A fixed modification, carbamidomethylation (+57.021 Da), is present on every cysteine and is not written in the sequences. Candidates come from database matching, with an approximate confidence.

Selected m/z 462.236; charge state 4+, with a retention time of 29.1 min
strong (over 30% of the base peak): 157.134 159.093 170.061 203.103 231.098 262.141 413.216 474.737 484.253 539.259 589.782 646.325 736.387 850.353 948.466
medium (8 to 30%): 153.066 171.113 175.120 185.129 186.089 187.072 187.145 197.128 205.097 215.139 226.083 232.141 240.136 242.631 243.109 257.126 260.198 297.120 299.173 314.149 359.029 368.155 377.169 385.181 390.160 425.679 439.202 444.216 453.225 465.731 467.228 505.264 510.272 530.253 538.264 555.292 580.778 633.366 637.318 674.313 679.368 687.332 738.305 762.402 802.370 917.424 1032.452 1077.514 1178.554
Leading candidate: AVQNAAITEGEEKKDDK
Reliability: 99%
PTMs: none; Explained intensity: 63%; Residues the ladder does not order: A1-V2, G10-E11, E12-K13, D16-K17
Matched peaks: 157.134 is int(AI-CO), 171.113 is b2, 185.129 is int(AI), 186.089 is int(NA), 187.072 is int(EG), 187.145 is int(IT-CO), 197.128 is int(IT-H2O), 203.103 is int(TE-CO), 215.139 is int(IT), 231.098 is int(TE), 243.109 is int(QN), 257.126 is int(NAA), 262.141 is y2, 299.173 is b3, 314.149 is int(QNA), 377.169 is y3, 413.216 is b4, 465.731 is y8-H2O++, 467.228 is b5-NH3, 474.737 is y8++, 484.253 is b5, 505.264 is y4, 530.253 is y9-H2O++, 538.264 is b6-NH3, 539.259 is y9++, 555.292 is b6, 580.778 is y10-H2O++, 589.782 is y10++, 637.318 is y11-H2O++, 646.325 is y11++, 762.402 is y6, 948.466 is y8, 1077.514 is y9, 1178.554 is y10

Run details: Sample organism: Bombyx mori. Experimental condition: material: whole animal; time: pupa, day 3 post-pupation; stage: pupa. Proteins were cut into peptides with trypsin. Note that the data were acquired on Orbitrap Exploris 480 with HCD fragmentation.